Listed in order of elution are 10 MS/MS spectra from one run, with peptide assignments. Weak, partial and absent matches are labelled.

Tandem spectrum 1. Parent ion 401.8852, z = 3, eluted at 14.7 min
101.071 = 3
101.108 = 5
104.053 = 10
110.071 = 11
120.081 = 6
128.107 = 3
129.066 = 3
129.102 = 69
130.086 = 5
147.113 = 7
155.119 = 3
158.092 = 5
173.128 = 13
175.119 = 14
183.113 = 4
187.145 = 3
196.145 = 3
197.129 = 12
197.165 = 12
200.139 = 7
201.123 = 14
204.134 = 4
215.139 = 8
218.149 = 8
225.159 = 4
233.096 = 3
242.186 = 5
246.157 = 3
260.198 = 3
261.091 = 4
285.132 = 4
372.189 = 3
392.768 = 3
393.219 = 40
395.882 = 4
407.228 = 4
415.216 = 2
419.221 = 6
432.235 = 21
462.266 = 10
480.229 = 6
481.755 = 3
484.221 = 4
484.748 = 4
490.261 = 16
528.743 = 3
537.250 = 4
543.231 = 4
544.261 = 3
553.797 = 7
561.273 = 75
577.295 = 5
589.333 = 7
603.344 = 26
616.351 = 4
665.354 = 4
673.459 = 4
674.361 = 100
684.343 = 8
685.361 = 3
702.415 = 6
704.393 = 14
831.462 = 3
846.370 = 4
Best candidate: QIMELGAKDAK (prob. 0.90)
Mods: none | Bond coverage: 6 of 10 | Order not fixed by the main ion series: Q1-I2, G6-D9
Peak annotations: [(147.113, "y1"), (218.149, "y2"), (589.333, "y6"), (702.415, "y7"), (831.462, "y8"), (481.755, "y9 2+"), (129.102, "y1-H2O"), (130.086, "y1-NH3"), (200.139, "y2-H2O"), (201.123, "y2-NH3"), (407.228, "y8-H2O 2+"), (484.221, "b4-H2O"), (484.748, "b9-H2O 2+"), (101.071, "a1"), (395.882, "prec-H2O 3+"), (101.108, "imm(K)"), (104.053, "imm(M)")]

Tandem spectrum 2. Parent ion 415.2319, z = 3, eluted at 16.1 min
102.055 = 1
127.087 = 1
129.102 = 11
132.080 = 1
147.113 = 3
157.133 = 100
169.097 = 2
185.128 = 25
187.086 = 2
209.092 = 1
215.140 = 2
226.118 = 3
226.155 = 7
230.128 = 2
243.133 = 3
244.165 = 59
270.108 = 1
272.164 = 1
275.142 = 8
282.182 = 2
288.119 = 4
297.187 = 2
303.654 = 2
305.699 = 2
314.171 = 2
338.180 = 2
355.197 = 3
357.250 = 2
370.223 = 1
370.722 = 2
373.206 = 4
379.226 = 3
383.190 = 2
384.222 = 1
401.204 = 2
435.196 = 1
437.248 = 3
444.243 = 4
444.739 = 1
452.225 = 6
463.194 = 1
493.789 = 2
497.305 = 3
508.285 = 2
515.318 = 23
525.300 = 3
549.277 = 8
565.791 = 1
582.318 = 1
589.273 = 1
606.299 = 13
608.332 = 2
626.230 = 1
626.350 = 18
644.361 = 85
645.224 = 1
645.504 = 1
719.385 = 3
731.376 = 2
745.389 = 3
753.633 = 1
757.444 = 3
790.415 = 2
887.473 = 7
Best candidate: LDKPALGPNYR (prob. 0.90)
Mods: none | Bond coverage: 9 of 10 | Order not fixed by the main ion series: Y10-R11
Peak annotations: [(338.180, "y2"), (452.225, "y3"), (549.277, "y4"), (275.142, "y4 2+"), (606.299, "y5"), (303.654, "y5 2+"), (719.385, "y6"), (790.415, "y7"), (887.473, "y8"), (444.243, "y8 2+"), (508.285, "y9 2+"), (565.791, "y10 2+"), (525.300, "b5"), (435.196, "y3-NH3"), (589.273, "y5-NH3"), (437.248, "b4-NH3"), (497.305, "a5")]
Probably mixed in: AIETGLPK [z=2] - y1 147.113, b2 185.128, y2 244.165, b3 314.171, y3 357.250, y5 515.318, y6 644.361, y7 757.444

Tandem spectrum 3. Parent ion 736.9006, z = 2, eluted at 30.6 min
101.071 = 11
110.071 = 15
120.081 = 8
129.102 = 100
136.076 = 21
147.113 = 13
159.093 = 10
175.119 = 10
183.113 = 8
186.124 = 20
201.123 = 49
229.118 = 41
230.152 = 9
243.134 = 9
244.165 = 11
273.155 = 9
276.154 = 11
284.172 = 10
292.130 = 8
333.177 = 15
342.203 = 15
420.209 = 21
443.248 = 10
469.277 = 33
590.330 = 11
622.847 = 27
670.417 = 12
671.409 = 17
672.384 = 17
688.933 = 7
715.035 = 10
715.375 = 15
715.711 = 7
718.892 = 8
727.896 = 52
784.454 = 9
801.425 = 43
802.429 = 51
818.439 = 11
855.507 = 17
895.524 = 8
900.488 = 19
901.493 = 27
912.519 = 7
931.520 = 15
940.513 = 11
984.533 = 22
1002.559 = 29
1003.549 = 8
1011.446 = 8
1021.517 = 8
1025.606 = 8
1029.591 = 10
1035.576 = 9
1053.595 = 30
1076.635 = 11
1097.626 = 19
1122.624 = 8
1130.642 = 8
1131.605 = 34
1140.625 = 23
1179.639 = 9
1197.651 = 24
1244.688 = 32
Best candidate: EVLEALREISGKE (prob. 0.99)
Mods: none | Bond coverage: 10 of 12 | Order not fixed by the main ion series: R7-E8, K12-E13
Peak annotations: [(276.154, "y2"), (333.177, "y3"), (420.209, "y4"), (818.439, "y7"), (931.520, "y8"), (1002.559, "y9"), (1131.605, "y10"), (1244.688, "y11"), (622.847, "y11 2+"), (672.384, "y12 2+"), (229.118, "b2"), (342.203, "b3"), (940.513, "b8"), (1053.595, "b9"), (1140.625, "b10"), (1197.651, "b11"), (1035.576, "b9-H2O"), (1122.624, "b10-H2O"), (1179.639, "b11-H2O"), (201.123, "a2"), (912.519, "a8"), (1025.606, "a9"), (727.896, "prec-H2O 2+"), (186.124, "internal GK"), (243.134, "internal LE"), (273.155, "internal SGK")]

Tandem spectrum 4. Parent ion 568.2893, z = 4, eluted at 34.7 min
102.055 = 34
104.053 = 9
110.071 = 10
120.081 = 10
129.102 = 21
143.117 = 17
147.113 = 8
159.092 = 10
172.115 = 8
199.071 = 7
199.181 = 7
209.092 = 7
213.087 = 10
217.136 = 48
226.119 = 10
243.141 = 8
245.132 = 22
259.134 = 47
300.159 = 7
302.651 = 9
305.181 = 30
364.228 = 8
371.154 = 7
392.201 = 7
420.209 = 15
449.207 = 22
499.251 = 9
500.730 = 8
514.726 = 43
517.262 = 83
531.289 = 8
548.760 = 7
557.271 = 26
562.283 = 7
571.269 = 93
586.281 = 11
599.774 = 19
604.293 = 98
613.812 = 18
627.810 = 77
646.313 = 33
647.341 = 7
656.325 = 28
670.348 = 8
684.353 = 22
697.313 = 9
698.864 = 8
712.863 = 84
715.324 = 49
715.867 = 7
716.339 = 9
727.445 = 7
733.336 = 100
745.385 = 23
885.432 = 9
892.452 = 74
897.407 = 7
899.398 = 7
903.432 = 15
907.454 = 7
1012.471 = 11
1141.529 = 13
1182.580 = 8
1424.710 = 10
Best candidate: NKWMAEHMLLLGIESPDGTK (prob. 0.99)
Mods: none | Bond coverage: 12 of 19 | Order not fixed by the main ion series: N1-H7, G18-T19
Peak annotations: [(147.113, "y1"), (305.181, "y3"), (420.209, "y4"), (517.262, "y5"), (259.134, "y5 2+"), (604.293, "y6"), (302.651, "y6 2+"), (733.336, "y7"), (903.432, "y9"), (897.407, "b7"), (449.207, "b7 2+"), (514.726, "b8 2+"), (1141.529, "b9"), (571.269, "b9 2+"), (627.810, "b10 2+"), (684.353, "b11 2+"), (1424.710, "b12"), (712.863, "b12 2+"), (129.102, "y1-H2O"), (499.251, "y5-H2O"), (586.281, "y6-H2O"), (715.324, "y7-H2O"), (885.432, "y9-H2O"), (226.119, "b2-NH3"), (213.087, "internal PD"), (371.154, "internal PDGT"), (102.055, "imm(E)"), (104.053, "imm(M)"), (110.071, "imm(H)"), (159.092, "imm(W)")]
Probably mixed in: MIFVDLADGR [z=2] - b2 245.132, b3 392.201, y5 531.289, y6 646.313, y7 745.385, y8 892.452

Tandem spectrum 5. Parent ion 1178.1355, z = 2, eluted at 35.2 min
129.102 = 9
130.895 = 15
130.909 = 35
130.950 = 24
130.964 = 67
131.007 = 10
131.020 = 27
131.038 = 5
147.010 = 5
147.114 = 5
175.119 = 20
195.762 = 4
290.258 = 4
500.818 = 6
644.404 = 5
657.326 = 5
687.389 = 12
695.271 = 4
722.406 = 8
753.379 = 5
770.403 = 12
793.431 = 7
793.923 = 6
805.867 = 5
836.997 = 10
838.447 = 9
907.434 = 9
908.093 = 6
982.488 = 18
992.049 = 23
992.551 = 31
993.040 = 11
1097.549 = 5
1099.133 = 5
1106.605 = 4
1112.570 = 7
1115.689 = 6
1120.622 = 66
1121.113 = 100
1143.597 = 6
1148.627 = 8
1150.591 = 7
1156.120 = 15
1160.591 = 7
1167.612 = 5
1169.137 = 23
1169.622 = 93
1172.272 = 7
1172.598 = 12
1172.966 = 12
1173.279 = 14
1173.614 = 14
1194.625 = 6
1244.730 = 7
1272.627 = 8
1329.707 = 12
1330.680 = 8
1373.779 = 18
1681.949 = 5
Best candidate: DKEGNLLPDEERTTVLGSLLR (prob. 0.90)
Mods: none | Bond coverage: 8 of 20 | Order not fixed by the main ion series: K2-E3, G4-L6, P8-D9, R12-L20
Peak annotations: [(175.119, "y1"), (1115.689, "y10"), (1244.730, "y11"), (1373.779, "y12"), (687.389, "y12 2+"), (793.431, "y14 2+"), (992.049, "y18 2+"), (1120.622, "y20 2+"), (657.326, "b6"), (770.403, "b7"), (982.488, "b9"), (753.379, "b7-NH3"), (1169.137, "prec-H2O 2+"), (1169.622, "prec-NH3 2+"), (992.551, "y18 2+ M+1")]

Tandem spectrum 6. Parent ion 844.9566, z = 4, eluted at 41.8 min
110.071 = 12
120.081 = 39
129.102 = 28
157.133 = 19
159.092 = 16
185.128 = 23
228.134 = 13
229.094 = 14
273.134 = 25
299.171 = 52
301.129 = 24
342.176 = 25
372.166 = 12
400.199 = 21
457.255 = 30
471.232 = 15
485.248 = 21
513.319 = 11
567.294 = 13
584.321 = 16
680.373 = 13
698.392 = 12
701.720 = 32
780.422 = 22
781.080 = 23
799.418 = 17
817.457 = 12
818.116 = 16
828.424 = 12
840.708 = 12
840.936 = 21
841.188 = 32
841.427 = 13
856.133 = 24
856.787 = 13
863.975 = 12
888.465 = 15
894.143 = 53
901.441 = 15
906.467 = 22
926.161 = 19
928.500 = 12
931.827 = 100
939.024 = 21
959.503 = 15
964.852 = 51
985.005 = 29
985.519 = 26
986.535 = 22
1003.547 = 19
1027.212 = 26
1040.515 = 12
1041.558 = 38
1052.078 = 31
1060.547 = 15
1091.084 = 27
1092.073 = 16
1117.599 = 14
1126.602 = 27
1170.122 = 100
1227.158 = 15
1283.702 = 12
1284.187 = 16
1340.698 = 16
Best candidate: IANWVINNISAVLNEKGMRPSECPVKPGAIR (prob. 0.90)
Mods: none | Bond coverage: 14 of 30 | Order not fixed by the main ion series: I1-A2, N14-K16, G17-K26, P27-R31
Peak annotations: [(513.319, "y5"), (799.418, "y15 2+"), (985.005, "y18 2+"), (1041.558, "y19 2+"), (1091.084, "y20 2+"), (1126.602, "y21 2+"), (1170.122, "y22 2+"), (780.422, "y22 3+"), (818.116, "y23 3+"), (1283.702, "y24 2+"), (856.133, "y24 3+"), (1340.698, "y25 2+"), (894.143, "y25 3+"), (931.827, "y26 3+"), (964.852, "y27 3+"), (185.128, "b2"), (299.171, "b3"), (485.248, "b4"), (584.321, "b5"), (1117.599, "y21-H2O 2+"), (567.294, "b5-NH3"), (680.373, "b6-NH3"), (157.133, "a2"), (457.255, "a4"), (840.708, "prec-NH3 4+"), (228.134, "internal IN"), (229.094, "internal NN"), (273.134, "internal NW-CO"), (301.129, "internal NW"), (342.176, "internal INN"), (372.166, "internal ANW"), (400.199, "internal NWV"), (471.232, "internal ANWV"), (159.092, "imm(W)")]

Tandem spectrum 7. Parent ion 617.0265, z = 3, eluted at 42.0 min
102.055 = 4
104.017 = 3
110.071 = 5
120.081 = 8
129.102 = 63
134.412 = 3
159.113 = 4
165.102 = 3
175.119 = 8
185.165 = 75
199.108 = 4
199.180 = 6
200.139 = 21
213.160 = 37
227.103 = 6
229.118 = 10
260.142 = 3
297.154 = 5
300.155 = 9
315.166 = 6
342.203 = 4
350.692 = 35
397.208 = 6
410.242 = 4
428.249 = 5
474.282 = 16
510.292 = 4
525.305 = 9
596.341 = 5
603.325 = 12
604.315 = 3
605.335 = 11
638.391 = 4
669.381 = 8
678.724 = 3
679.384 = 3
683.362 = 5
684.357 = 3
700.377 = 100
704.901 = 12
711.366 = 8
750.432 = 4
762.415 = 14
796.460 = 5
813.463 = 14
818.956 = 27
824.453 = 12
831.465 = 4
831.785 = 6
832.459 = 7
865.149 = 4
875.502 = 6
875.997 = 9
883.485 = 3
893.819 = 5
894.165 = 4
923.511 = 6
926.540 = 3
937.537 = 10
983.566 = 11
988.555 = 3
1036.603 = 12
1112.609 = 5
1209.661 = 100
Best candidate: VLIDAKPEGLLPEWLR (prob. 0.99)
Mods: none | Bond coverage: 14 of 15 | Order not fixed by the main ion series: W14-L15
Peak annotations: [(175.119, "y1"), (474.282, "y3"), (603.325, "y4"), (700.377, "y5"), (350.692, "y5 2+"), (813.463, "y6"), (926.540, "y7"), (983.566, "y8"), (1112.609, "y9"), (1209.661, "y10"), (605.335, "y10 2+"), (669.381, "y11 2+"), (704.901, "y12 2+"), (762.415, "y13 2+"), (818.956, "y14 2+"), (875.502, "y15 2+"), (213.160, "b2"), (923.511, "b9"), (1036.603, "b10"), (510.292, "b10-NH3 2+"), (679.384, "b13-H2O 2+"), (185.165, "a2"), (199.108, "internal PE-CO"), (200.139, "internal AK"), (227.103, "internal PE"), (229.118, "internal ID"), (300.155, "internal IDA"), (315.166, "internal DAK"), (342.203, "internal LID"), (397.208, "internal PEGL"), (428.249, "internal IDAK"), (102.055, "imm(E)"), (875.997, "y15 2+ M+1")]

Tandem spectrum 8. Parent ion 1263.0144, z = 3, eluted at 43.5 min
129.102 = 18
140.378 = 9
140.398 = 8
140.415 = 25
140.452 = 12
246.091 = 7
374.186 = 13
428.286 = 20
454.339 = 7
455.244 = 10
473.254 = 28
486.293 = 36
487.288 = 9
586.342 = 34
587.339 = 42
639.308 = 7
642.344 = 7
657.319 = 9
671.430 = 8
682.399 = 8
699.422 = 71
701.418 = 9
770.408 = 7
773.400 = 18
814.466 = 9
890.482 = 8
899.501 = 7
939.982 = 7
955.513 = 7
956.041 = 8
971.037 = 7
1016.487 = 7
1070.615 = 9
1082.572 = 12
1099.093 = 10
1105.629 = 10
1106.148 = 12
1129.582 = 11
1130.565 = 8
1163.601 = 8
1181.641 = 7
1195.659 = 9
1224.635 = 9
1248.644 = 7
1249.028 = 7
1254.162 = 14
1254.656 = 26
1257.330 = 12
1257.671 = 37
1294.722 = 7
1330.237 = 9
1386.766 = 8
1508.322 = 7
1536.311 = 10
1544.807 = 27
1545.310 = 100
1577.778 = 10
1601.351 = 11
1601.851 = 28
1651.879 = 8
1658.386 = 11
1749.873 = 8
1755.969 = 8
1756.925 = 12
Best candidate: MNKVLIPTKLSDVAANTLKTAGYEVIQDADTPLEK (prob. 0.90)
Mods: none | Bond coverage: 12 of 34 | Order not fixed by the main ion series: M1-N2, P7-K19, T20-A21, G22-V25, Q27-D28, A29-D30, P32-K35
Peak annotations: [(486.293, "y4"), (587.339, "y5"), (773.400, "y7"), (1016.487, "y9"), (1129.582, "y10"), (1577.778, "y14"), (1749.873, "y16"), (1544.807, "y29 2+"), (1601.351, "y30 2+"), (246.091, "b2"), (374.186, "b3"), (473.254, "b4"), (586.342, "b5"), (699.422, "b6"), (1105.629, "b21 2+"), (129.102, "y1-H2O"), (1130.565, "y21-NH3 2+"), (1536.311, "y29-NH3 2+"), (455.244, "b4-H2O"), (682.399, "b6-NH3"), (890.482, "b17-NH3 2+"), (671.430, "a6"), (1257.330, "prec-NH3 3+"), (454.339, "internal KVLI"), (642.344, "internal PTKLSD"), (1257.671, "prec-NH3 3+ M+1"), (1601.851, "y30 2+ M+1")]

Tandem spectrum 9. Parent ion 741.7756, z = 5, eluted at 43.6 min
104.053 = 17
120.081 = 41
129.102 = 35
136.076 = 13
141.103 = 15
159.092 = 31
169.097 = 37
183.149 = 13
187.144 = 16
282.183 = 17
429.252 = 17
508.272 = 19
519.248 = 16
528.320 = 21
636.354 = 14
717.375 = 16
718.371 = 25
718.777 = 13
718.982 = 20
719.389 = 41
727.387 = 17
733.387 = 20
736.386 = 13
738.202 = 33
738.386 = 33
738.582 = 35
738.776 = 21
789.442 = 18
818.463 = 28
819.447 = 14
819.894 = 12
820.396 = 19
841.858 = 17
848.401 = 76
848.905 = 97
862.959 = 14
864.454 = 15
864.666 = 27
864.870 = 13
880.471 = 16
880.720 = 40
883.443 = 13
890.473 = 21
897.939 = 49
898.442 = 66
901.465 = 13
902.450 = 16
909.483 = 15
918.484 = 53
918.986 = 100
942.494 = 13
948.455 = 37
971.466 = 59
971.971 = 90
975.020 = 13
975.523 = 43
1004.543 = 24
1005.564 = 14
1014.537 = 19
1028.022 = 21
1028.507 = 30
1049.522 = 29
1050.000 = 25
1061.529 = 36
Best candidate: EFRVEASELPAEGAKDPGVDLFSAGQWVDVIGTSK (prob. 0.60); alternatively other (prob. 0.40)
Peak annotations: [(719.389, "y7"), (818.463, "y8"), (1004.543, "y9"), (948.455, "b8"), (1061.529, "b9"), (1049.522, "b20 2+"), (129.102, "y1-H2O"), (159.092, "y3-H2O 2+"), (902.450, "y17-H2O 2+"), (120.081, "imm(F)")]

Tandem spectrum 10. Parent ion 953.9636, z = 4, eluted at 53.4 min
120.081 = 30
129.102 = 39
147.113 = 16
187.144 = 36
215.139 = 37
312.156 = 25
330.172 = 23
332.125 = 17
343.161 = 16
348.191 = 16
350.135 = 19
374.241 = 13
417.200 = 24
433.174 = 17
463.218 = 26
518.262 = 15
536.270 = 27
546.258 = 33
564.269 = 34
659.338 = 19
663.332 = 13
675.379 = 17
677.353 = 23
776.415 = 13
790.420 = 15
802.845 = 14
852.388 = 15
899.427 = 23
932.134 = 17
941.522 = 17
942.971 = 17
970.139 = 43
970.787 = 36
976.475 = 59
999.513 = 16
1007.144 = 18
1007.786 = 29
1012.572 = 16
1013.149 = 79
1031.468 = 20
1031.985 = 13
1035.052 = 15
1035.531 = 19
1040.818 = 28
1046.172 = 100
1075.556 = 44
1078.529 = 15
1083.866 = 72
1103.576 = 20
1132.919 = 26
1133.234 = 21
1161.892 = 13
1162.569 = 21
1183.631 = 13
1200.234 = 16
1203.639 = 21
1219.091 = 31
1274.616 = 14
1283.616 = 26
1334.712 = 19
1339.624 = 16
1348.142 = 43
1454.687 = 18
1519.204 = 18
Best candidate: LTDSFLVENVEEGCAHAIHNAEVMKVGEDVMANLK (prob. 0.99)
Mods: none | Bond coverage: 21 of 34 | Order not fixed by the main ion series: L1-T2, G13-A15, H16-A17, H19-M24, G27-E28, V30-A32, N33-L34
Peak annotations: [(147.113, "y1"), (374.241, "y3"), (675.379, "y6"), (790.420, "y7"), (976.475, "y9"), (1075.556, "y10"), (1203.639, "y11"), (942.971, "y17 2+"), (999.513, "y18 2+"), (1103.576, "y20 2+"), (1219.091, "y23 2+"), (1283.616, "y24 2+"), (1348.142, "y25 2+"), (932.134, "y26 3+"), (1454.687, "y27 2+"), (970.139, "y27 3+"), (1519.204, "y28 2+"), (1013.149, "y28 3+"), (1046.172, "y29 3+"), (1083.866, "y30 3+"), (1161.892, "y32 3+"), (1200.234, "y33 3+"), (215.139, "b2"), (330.172, "b3"), (417.200, "b4"), (564.269, "b5"), (677.353, "b6"), (776.415, "b7"), (129.102, "y1-H2O"), (1274.616, "y24-H2O 2+"), (1339.624, "y25-NH3 2+"), (312.156, "b3-H2O"), (546.258, "b5-H2O"), (659.338, "b6-H2O"), (899.427, "b17-H2O 2+"), (187.144, "a2"), (536.270, "a5"), (332.125, "internal DSF-H2O"), (343.161, "internal VEN"), (348.191, "internal SFL"), (350.135, "internal DSF"), (463.218, "internal DSFL"), (120.081, "imm(F)")]

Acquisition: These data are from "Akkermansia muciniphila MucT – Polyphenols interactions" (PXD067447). Organism: Akkermansia muciniphila ATCC BAA-835. Sample details: strain: MucT (ATCC BAA-835); material: cells; medium: basal medium; treatment: vehicle control; time: 12 h. Cleavage enzyme: trypsin. Spectra were recorded on Orbitrap Exploris 480 using HCD fragmentation.